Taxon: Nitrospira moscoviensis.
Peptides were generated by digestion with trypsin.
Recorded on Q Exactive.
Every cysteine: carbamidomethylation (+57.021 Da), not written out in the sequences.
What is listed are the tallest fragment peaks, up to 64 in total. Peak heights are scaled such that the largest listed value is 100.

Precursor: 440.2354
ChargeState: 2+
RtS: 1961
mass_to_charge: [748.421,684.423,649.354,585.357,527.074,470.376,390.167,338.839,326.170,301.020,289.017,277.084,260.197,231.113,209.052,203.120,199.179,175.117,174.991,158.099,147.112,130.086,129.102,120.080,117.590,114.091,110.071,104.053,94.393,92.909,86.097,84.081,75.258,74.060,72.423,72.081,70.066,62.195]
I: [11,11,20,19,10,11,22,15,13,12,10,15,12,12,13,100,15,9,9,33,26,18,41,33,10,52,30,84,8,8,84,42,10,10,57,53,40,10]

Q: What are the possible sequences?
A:
  MVM(ox)ELLK - fairly confident

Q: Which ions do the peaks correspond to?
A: [(147.112, "y1"), (260.197, "y2"), (649.354, "y5"), (748.421, "y6"), (231.113, "b2"), (129.102, "y1-H2O"), (130.086, "y1-NH3"), (585.357, "y5-CH4SO"), (684.423, "y6-CH4SO"), (203.120, "a2"), (277.084, "M(ox)E internal"), (390.167, "M(ox)EL internal"), (72.081, "immonium V"), (84.081, "immonium K-NH3"), (86.097, "immonium L/I"), (104.053, "immonium M")]

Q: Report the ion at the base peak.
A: Peak at m/z 203.120, assigned a2: the first 2 residues (MV), charge 1+, minus CO.

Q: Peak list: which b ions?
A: b2.

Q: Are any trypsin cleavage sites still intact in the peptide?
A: There are none.